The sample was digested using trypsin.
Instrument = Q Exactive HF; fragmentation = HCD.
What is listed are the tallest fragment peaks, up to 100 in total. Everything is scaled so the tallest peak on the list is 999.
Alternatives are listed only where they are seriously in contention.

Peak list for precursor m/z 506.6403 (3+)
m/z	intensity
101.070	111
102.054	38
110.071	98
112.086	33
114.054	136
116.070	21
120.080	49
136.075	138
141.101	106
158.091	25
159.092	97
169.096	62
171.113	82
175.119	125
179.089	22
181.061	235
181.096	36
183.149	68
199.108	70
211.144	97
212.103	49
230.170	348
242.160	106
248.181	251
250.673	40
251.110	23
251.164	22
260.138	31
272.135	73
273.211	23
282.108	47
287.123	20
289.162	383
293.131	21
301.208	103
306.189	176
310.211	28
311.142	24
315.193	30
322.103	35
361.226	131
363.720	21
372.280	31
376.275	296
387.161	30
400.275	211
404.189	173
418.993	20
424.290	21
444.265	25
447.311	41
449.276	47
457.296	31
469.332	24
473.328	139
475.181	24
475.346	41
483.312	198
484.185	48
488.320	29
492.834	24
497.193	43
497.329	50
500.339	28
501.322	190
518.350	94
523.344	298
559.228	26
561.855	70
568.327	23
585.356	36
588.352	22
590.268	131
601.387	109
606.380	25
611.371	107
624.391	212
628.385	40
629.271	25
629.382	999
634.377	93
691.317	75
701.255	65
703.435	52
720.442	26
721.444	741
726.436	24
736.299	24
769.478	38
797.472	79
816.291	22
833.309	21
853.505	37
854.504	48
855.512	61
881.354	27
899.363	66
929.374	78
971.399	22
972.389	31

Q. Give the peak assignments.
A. 101.070: Q immonium, 120.080: F immonium, 141.101: internal PA-28, 169.096: internal PA, 171.113: internal PT-28, 181.096: internal PT-18, 199.108: internal PT, 230.170: whole tag, 273.211: a_1, 301.208: b_1, 361.226: y_4^2+, 372.280: a_2, 376.275: y_1, 400.275: b_2, 473.328: a_3, 483.312: b_3-18, 501.322: b_3, 523.344: y_2, 601.387: a_4, 606.380: y_3-18, 611.371: b_4-18, 624.391: y_3, 629.382: b_4, 703.435: y_4-18, 721.444: y_4, 726.436: b_5, 769.478: a_6, 797.472: b_6

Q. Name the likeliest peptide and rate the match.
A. [+229.1629]-AVTQPAPTFK[+229.1629]
Match probability: 99%

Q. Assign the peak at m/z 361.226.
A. m/z 361.226 represents y_4^2+, namely the last 4 residues (PTFK), charge 2+.

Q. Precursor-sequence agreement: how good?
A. Against the calculated m/z of 506.6412, the error is -1.9 ppm.